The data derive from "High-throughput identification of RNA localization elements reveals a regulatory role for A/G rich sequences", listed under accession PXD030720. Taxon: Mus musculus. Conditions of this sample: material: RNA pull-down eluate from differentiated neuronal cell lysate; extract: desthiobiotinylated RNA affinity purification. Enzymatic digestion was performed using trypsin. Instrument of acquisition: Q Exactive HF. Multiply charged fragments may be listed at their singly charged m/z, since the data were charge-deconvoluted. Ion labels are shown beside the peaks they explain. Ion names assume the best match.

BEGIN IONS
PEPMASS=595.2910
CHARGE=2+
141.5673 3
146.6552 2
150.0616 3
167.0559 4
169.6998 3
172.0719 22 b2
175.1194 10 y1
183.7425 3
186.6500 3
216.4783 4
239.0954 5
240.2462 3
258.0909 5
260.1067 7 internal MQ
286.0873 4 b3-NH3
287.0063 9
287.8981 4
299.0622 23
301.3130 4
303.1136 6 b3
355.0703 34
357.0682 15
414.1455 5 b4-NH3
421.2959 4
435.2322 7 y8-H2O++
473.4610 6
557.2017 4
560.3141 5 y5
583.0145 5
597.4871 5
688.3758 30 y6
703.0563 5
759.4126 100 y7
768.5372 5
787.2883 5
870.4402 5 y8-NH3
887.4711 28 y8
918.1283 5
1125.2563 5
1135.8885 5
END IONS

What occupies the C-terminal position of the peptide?
R (arginine).

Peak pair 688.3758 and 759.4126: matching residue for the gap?
The residue matching the gap of 71.0368 is alanine (A), residue mass 71.0371.

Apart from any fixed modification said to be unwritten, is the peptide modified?
No modifications to list.

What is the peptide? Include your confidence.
{"GNMQAQQSAVR": "99%"}

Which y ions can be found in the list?
y1, y5, y6, y7 and y8.

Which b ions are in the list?
b2 and b3.

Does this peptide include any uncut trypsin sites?
Zero missed sites.

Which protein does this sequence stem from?
Suppressor of SWI4 1 homolog (Ppan, Q91YU8), residues 261 to 271.